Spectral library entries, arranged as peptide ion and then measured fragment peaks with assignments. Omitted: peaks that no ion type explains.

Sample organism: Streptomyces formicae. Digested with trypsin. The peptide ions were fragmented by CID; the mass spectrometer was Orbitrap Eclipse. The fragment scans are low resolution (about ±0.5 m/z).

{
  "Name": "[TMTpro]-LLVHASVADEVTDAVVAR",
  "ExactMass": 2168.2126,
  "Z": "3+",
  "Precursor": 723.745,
  "mz": [1331.64, 1145.54, 1074.52, 959.50, 913.46, 831.45, 830.47, 828.40, 770.77, 732.38, 731.40, 670.84, 630.45, 605.85, 548.34, 531.41, 515.29, 512.78, 463.26, 419.81, 384.22],
  "int": [19, 68, 51, 25, 31, 21, 42, 26, 25, 25, 42, 100, 80, 52, 53, 16, 31, 25, 49, 47, 51],
  "label": ["y13", "y11", "y10", "y9", "b15++", "y8 isotope", "y8", "b13++", "b12++ or y15++", "y7 isotope", "y7", "b10++", "b3 or y6", "b9++", "b8++", "b2", "y5", "b7++", "b6++", "b5++", "b4++"]
}
Confidence in the match: confident, 99%